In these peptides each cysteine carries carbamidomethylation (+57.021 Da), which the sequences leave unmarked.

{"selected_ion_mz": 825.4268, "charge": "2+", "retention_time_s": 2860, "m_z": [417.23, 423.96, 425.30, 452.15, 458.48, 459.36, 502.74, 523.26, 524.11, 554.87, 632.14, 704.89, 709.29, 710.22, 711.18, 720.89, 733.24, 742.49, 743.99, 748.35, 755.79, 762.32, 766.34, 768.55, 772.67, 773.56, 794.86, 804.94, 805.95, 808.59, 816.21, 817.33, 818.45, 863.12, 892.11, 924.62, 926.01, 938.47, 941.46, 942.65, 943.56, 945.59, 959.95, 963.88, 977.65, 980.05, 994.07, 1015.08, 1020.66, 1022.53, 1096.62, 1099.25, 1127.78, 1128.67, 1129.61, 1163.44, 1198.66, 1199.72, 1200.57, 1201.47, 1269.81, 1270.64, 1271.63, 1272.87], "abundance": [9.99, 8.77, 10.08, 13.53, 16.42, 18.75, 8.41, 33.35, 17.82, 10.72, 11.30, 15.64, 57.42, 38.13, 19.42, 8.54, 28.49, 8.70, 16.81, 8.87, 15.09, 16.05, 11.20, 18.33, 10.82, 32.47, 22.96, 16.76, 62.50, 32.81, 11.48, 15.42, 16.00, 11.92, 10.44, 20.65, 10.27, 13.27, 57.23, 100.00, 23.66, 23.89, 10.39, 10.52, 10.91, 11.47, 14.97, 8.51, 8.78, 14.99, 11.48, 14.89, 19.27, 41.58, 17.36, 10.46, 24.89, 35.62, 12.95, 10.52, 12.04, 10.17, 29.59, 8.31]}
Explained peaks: y_4 at 458.48 | y_9 at 941.46 | y_11 at 1127.78 | y_12 at 1198.66 | y_13 at 1269.81 | b_5 at 452.15 | b_6 at 523.26 | b_8 at 709.29 | y_13 isotope at 1270.64
Suggested sequence: DAGHAAGEPGITDALVR
P(correct): 99%
Competing matches: none
Modifications: none
Molecular formula: C69H112N22O25
Monoisotopic mass: 1648.8169 Da
Precursor error: +13.4 ppm
Matched intensity: 19%
Cleavages seen: 5 of 16
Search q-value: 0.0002
Neutral mass: 1648.839 Da

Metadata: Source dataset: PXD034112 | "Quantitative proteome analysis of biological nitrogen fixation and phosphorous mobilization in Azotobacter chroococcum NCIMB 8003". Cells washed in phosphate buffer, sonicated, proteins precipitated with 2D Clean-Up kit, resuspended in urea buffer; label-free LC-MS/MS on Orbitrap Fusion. Recorded for this sample: organism: Azotobacter chroococcum; strain: NCIMB 8003; material: cells. Peptides were generated by digestion with trypsin. The peptide ions were fragmented by CID; the mass spectrometer was Orbitrap Fusion. Fragment masses are of low resolution, good to about 0.5 m/z.